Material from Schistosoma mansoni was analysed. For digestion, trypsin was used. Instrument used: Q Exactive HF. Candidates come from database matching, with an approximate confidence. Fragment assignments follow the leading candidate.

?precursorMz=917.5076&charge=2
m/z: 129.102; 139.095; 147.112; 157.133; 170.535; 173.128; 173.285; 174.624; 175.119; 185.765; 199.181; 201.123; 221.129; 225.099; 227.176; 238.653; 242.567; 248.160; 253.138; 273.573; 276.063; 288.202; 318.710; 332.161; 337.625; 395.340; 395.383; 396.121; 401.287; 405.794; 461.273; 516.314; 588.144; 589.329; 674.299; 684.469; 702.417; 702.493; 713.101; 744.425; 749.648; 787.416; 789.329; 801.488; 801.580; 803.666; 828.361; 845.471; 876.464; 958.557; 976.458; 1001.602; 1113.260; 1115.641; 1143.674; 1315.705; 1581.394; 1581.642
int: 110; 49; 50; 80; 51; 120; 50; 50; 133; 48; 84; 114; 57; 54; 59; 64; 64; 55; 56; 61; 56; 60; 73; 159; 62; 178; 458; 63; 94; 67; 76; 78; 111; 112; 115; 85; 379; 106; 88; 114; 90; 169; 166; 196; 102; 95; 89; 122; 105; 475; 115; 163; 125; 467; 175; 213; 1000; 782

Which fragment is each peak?
y1 +K at 147.112 | y2 +T at 248.160 | y4 +NV at 461.273 | y5 +Q at 589.329 | y6 +L at 702.417 | y7 +V at 801.488 | y9 +SL at 1001.602 | y10 +N at 1115.641 | y1-18 at 129.102 | b3-18 at 332.161 | a2 at 221.129

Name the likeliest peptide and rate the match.
FTTAANINSLVLQNVTK
Chance of being right: 0.99